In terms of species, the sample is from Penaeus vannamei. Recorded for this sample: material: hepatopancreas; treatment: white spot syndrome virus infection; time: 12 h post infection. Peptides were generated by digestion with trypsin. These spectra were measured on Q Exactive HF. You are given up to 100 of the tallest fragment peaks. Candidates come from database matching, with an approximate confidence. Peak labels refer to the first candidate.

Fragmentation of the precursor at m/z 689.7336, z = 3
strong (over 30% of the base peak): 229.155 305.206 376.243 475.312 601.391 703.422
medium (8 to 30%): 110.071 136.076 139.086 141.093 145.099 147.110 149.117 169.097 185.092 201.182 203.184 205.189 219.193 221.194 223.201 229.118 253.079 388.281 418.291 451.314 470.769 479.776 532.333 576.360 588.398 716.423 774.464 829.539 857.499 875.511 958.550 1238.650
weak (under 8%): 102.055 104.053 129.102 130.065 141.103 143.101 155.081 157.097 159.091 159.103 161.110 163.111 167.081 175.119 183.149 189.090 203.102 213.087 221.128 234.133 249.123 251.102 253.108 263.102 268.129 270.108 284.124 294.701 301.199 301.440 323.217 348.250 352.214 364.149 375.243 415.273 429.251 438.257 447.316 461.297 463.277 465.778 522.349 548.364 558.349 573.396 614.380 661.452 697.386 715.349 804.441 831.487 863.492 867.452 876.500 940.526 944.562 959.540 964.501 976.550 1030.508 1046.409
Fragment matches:
y2+	229.155
y3+	661.452
y5+	829.539
y5++	415.273
y6+	944.562
b1+	376.243
b2+	475.312
b3+	588.398
b4+	703.422
b5+	774.464
b6+	875.511
b7+	976.550
b9+	1238.650
b6-H2O+	857.499
b7-H2O+	958.550
b13-H2O++	959.540
a1+	348.250
a2+	447.316
DPA internal	284.124
TFD internal	364.149
PAK[+304.2054] internal	601.391
DPAK[+304.2054] internal	716.423
Match: [+304.2054]-AVIDATTFDPAK[+304.2054]PI [firm]
Molecular formula: C81[13C]14H155N21[15N]2O27; Intensity explained: 41%; Bonds covered: 11 of 13; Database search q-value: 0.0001; Protein: Putative triacylglycerol lipase (C7M84_014708, A0A3R7PD87); Species: Penaeus vannamei; Observed mass: 2066.179 Da; Termini: one end was not made by the enzyme; Residues the ladder does not order: P10-A11, P13-I14